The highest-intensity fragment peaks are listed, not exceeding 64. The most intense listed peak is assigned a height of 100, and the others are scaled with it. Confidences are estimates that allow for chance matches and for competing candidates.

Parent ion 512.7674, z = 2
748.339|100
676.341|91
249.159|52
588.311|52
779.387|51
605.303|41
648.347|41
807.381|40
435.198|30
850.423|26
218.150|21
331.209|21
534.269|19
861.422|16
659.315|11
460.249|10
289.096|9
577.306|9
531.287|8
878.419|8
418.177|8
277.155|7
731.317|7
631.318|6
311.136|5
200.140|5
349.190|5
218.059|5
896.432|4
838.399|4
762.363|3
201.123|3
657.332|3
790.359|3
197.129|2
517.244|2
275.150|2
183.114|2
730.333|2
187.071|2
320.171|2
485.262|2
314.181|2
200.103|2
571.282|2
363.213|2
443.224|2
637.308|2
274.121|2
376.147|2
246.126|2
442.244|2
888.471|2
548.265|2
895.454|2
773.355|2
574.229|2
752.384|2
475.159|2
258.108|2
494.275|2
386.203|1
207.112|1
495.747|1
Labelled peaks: 218.150 (y2) | 349.190 (y3) | 320.171 (b2) | 435.198 (b3) | 534.269 (b4) | 605.303 (b5) | 676.341 (b6) | 807.381 (b7) | 878.419 (b8) | 200.140 (y2-H2O) | 201.123 (y2-NH3) | 418.177 (b3-NH3) | 517.244 (b4-NH3) | 659.315 (b6-NH3) | 790.359 (b7-NH3) | 577.306 (a5) | 648.347 (a6) | 779.387 (a7) | 850.423 (a8) | 274.121 (int AAM)
Suggested sequence: RYDVAAMAK
Probability correct: 99%
Modifications: none
Formula: C44H73N13O13S
Calculated monoisotopic mass: 1023.5172 Da
Mass error: +3.0 ppm
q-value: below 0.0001
Order not shown by the fragments: R1-Y2

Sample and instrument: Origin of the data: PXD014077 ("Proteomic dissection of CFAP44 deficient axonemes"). The sample analysed here came from Leishmania mexicana MHOM/GT/2001/U1103. Conditions of this sample: strain: MHOM/GT/2001/U1103 Cas9 T7; material: flagellar skeletons (axonemes) of promastigotes; genotype: parental (Cas9 T7); extract: detergent- and salt-insoluble flagellar skeleton fraction. Protease for the digest: trypsin. Mass spectrometer: Q Exactive. Fragmentation method: HCD.